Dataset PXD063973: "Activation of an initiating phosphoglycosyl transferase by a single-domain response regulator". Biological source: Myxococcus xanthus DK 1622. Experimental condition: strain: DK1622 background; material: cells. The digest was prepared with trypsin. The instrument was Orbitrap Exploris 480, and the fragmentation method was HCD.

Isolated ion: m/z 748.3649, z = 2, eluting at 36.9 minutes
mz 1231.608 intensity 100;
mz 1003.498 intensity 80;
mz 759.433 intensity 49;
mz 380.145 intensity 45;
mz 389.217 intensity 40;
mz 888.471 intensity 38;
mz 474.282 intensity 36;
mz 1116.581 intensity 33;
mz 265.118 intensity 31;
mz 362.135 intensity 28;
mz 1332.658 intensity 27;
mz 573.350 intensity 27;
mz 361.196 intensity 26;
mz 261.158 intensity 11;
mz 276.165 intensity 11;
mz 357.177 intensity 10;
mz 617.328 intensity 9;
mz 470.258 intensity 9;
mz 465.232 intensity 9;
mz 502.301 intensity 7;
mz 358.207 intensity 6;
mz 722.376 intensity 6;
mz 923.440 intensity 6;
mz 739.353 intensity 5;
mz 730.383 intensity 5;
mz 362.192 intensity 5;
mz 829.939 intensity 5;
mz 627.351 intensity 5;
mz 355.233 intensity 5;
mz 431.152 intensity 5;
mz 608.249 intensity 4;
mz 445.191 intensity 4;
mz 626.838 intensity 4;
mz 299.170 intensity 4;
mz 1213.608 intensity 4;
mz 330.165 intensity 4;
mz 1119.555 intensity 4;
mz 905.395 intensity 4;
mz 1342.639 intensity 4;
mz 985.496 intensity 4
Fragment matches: y_2+ = 361.196, y_3+ = 474.282, y_4+ = 573.350, y_5+ = 759.433, y_6+ = 888.471, y_7+ = 1003.498, y_8+ = 1116.581, y_9+ = 1231.608, y_10+ = 1332.658, b_2+ = 265.118, b_3+ = 380.145, b_5+ = 608.249, y_7-H2O+ = 985.496, y_9-H2O+ = 1213.608, b_3-H2O+ = 362.135, precursor-H2O++ = 739.353, internal-TDL = 330.165, internal-DEW = 431.152, internal-TDLD = 445.191
Best candidate: YTDLDEWVLWR
Match confidence: high
Modified residues: none
Molecular formula: C71H98N16O20
Error: +0.6 ppm
Intensity explained: 76%
Backbone bonds with an ion: 9 of 10
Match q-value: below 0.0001
Taxon: Myxococcus xanthus
Observed mass: 1494.715 Da
Residues the ladder does not order: W10-R11